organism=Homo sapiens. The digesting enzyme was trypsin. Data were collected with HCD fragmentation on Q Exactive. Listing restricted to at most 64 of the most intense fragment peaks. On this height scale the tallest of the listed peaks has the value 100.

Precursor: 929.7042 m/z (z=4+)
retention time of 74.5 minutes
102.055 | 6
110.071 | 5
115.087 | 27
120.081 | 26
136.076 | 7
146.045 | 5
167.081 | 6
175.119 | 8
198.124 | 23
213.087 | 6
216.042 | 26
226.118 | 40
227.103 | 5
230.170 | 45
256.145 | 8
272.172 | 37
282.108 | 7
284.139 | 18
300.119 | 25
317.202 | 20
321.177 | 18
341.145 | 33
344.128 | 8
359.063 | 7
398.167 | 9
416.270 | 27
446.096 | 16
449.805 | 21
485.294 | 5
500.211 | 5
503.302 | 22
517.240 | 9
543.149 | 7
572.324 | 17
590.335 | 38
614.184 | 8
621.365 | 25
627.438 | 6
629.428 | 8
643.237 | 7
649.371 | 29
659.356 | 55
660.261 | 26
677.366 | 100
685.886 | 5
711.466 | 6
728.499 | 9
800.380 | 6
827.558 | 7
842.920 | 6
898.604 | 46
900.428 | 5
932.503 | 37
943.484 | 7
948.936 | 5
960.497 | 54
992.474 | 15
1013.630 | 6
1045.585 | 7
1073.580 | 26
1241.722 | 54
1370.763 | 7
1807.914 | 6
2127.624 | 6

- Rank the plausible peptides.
  [TMT6plex]-SVSSSPWLPQDGFDPSDY[Phospho]AEPMDAVVK[TMT6plex]PR
Confidence in the match: 95%

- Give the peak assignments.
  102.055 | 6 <imm. E>
110.071 | 5 <?>
115.087 | 27 <?>
120.081 | 26 <imm. F>
136.076 | 7 <imm. Y>
146.045 | 5 <?>
167.081 | 6 <?>
175.119 | 8 <y1>
198.124 | 23 <int. PQ-CO>
213.087 | 6 <int. DP>
216.042 | 26 <imm. Y(ph)>
226.118 | 40 <int. PQ>
227.103 | 5 <int. EP>
230.170 | 45 <cleaved tag>
256.145 | 8 <int. PW-CO>
272.172 | 37 <y2>
282.108 | 7 <int. DPS-H2O>
284.139 | 18 <int. PW>
300.119 | 25 <int. DPS>
317.202 | 20 <b1>
321.177 | 18 <?>
341.145 | 33 <int. PQD>
344.128 | 8 <int. PMD>
359.063 | 7 <int. DY[Phospho]>
398.167 | 9 <int. PQDG>
416.270 | 27 <b2>
446.096 | 16 <int. SDY[Phospho]>
449.805 | 21 <y6²⁺>
485.294 | 5 <b3-H2O>
500.211 | 5 <?>
503.302 | 22 <b3>
517.240 | 9 <?>
543.149 | 7 <int. PSDY[Phospho]>
572.324 | 17 <b4-H2O>
590.335 | 38 <b4>
614.184 | 8 <int. PSDY[Phospho]A>
621.365 | 25 <y9²⁺>
627.438 | 6 <int. AVVK[TMT6plex]>
629.428 | 8 <y3>
643.237 | 7 <?>
649.371 | 29 <a5>
659.356 | 55 <b5-H2O>
660.261 | 26 <int. PQDGFD>
677.366 | 100 <b5>
685.886 | 5 <y10²⁺>
711.466 | 6 <y4-NH3>
728.499 | 9 <y4>
800.380 | 6 <?>
827.558 | 7 <y5>
842.920 | 6 <y12²⁺>
898.604 | 46 <y6>
900.428 | 5 <y13²⁺>
932.503 | 37 <a7>
943.484 | 7 <?>
948.936 | 5 <?>
960.497 | 54 <b7>
992.474 | 15 <y15²⁺>
1013.630 | 6 <y7>
1045.585 | 7 <a8>
1073.580 | 26 <b8>
1241.722 | 54 <y9>
1370.763 | 7 <y10>
1807.914 | 6 <?>
2127.624 | 6 <?>

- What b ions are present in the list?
  b1, b2, b3, b4, b5, b7 and b8.

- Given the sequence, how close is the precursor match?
  The calculated m/z equals 929.6993; accordingly, the error equals +5.2 ppm.